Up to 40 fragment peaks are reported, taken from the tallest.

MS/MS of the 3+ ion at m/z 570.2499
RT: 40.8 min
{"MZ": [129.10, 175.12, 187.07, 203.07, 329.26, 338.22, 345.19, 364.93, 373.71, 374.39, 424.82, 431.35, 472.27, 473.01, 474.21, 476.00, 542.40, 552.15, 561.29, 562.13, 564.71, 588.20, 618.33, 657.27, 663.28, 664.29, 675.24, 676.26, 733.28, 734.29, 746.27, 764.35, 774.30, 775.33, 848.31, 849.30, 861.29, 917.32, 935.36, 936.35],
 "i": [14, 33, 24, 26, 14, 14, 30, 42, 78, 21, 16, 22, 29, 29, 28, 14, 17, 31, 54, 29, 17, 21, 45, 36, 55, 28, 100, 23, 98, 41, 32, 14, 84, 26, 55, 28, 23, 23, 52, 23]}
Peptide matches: {"DSGRGDSVSDN(+0.98)GSEAVR": "90%"}
PTMs: deamidation on N11
Error: -1.0 ppm
Share of listed intensity explained: 65%
Cleavages seen: 11 of 16
Neutral mass: 1707.728 Da
Annotation: y1 175.12, b2 203.07, b7(2+) 338.22, y3 345.19, y8(2+) 424.82, b9(2+) 431.35, y4 474.21, y5 561.29, b6 588.20, y6 618.33, b7-H2O 657.27, b7 675.24, b7 iso1 676.26, y7 733.28, y7 iso1 734.29, b8 774.30, b8 iso1 775.33, y8 848.31, y8 iso1 849.30, b9 861.29, y9-H2O 917.32, y9 935.36, y9 iso1 936.35

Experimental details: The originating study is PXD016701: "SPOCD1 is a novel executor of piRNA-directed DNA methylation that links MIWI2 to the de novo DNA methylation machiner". Derived from Mus musculus. Recorded for this sample: material: foetal testis; time: embryonic day 16.5; genotype: Spocd1 HA-tagged (Spocd1HA/+); treatment: benzonase; extract: anti-HA immunoprecipitation. enzyme=trypsin. Recorded with HCD fragmentation (instrument: Orbitrap Fusion Lumos). Expect fragment mass errors of up to 0.5 m/z.